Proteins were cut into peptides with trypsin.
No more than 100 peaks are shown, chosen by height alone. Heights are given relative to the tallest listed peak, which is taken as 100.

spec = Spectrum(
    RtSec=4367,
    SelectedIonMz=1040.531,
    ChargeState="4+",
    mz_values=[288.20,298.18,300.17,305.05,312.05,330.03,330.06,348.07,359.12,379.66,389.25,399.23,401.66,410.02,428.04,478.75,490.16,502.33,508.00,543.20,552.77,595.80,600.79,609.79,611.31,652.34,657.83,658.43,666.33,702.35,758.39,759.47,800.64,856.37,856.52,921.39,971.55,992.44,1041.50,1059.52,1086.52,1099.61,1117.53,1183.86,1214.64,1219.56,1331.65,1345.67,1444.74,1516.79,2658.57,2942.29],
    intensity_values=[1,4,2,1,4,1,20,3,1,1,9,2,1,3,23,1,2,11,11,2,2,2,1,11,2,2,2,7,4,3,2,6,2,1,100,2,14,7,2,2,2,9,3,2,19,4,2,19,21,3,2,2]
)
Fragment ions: 288.20 -> y2; 298.18 -> int(PLS); 300.17 -> int(WI); 359.12 -> int(DQD); 389.25 -> y3; 478.75 -> b9-H2O²⁺; 490.16 -> int(MDQD); 502.33 -> y4; 658.43 -> y6; 758.39 -> b14²⁺; 759.47 -> y7; 856.52 -> y8; 971.55 -> y9; 1086.52 -> b20-NH3²⁺; 1099.61 -> y10; 1214.64 -> y11; 1345.67 -> y12; 1444.74 -> y13
Interpretation: LAPLSPEEHSVQNIIQGC[Carbamidomethyl]QSQVWIVMDQDPTGVITLR (highly likely, 90%)
PTMs: carbamidomethylation on C18
Chemical formula: C181H292N50O58S2
Matched intensity: 63%
Bond coverage: 12 of 36
Measured neutral mass: 4158.095 Da
Order not fixed by the main ion series: L1-I14, I15-I24, G32-V33, L36-R37